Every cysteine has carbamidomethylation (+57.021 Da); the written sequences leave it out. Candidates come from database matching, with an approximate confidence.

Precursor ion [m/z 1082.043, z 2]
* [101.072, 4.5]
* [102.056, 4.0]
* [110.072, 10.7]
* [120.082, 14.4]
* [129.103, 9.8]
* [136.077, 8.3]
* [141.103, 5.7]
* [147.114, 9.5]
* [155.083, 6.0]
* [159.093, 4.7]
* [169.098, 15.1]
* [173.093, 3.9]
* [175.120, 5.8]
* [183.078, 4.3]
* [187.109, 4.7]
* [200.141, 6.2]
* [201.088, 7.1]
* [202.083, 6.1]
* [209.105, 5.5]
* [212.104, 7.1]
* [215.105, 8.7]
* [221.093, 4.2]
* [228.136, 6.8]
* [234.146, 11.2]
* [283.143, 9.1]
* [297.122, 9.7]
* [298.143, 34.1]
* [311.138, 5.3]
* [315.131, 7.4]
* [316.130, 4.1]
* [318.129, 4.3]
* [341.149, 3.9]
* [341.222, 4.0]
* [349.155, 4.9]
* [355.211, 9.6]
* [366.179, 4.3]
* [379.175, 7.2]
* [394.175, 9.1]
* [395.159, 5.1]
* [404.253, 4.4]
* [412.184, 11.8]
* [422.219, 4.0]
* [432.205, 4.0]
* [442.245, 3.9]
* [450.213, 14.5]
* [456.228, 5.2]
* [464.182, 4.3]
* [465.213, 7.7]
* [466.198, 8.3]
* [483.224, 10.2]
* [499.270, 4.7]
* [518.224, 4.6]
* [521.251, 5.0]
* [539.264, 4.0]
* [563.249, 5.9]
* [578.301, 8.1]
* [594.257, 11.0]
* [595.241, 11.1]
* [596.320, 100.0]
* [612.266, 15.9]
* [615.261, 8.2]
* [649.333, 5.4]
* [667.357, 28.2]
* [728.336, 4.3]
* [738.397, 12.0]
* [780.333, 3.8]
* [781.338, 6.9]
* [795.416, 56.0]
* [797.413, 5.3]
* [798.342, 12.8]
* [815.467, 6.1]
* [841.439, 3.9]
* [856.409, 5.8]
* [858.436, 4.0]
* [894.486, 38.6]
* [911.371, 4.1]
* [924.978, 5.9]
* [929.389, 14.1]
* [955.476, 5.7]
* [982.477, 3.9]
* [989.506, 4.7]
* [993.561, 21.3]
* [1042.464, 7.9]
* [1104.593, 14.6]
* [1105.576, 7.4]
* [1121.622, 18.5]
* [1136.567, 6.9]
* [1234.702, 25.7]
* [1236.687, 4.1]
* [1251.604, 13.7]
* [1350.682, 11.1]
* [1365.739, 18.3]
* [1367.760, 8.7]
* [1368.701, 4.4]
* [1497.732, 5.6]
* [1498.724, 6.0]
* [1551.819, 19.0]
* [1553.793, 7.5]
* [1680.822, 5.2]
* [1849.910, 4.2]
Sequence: EANPAEWMLQVVGAAPGSHAK, almost certain
PTMs: none
Calculated mass: 2162.0579 Da
Share of listed intensity explained: 75%
Precursor neutral mass: 2162.071 Da
Fragment matches:
596.320	y6
795.416	y9
894.486	y10
298.143	int. PAE
667.357	y7
1234.702	y13
993.561	y11
1551.819	y15
1121.622	y12
1365.739	y14
612.266	b6
169.098	int. PA
1104.593	y12-NH3
450.213	int. PGSHA
929.389	b8
1251.604	b11-H2O
798.342	b7
738.397	y8
412.184	b4
595.241	b6-NH3
594.257	b6-H2O
110.072	imm(H)
483.224	b5
129.103	y1-H2O
297.122	b3-H2O
355.211	y3
147.114	y1
283.143	int. ANP
394.175	b4-H2O
466.198	b5-NH3
615.261	int. PAEWM
578.301	y6-H2O
1042.464	b9
465.213	b5-H2O
315.131	b3
379.175	int. PGSH
201.088	b2
212.104	int. NP
228.136	int. QV
200.141	y2-H2O
155.083	int. PG
924.978	y18²⁺
141.103	int. PA-CO
209.105	int. HA
395.159	b4-NH3
159.093	imm(W)
499.270	y5
101.072	imm(Q)
183.078	b2-H2O
318.129	int. WM
316.130	int. EW
911.371	b8-H2O
341.222	int. LQV
102.056	a1
442.245	y4
173.093	a2
780.333	b7-H2O

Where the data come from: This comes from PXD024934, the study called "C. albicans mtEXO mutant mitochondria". Species: Candida albicans. Sample conditions: material: isolated mitochondria; extract: FASP trypsin digest. The proteins were cleaved with trypsin. MS instrument: LTQ Orbitrap Elite | fragmentation: HCD.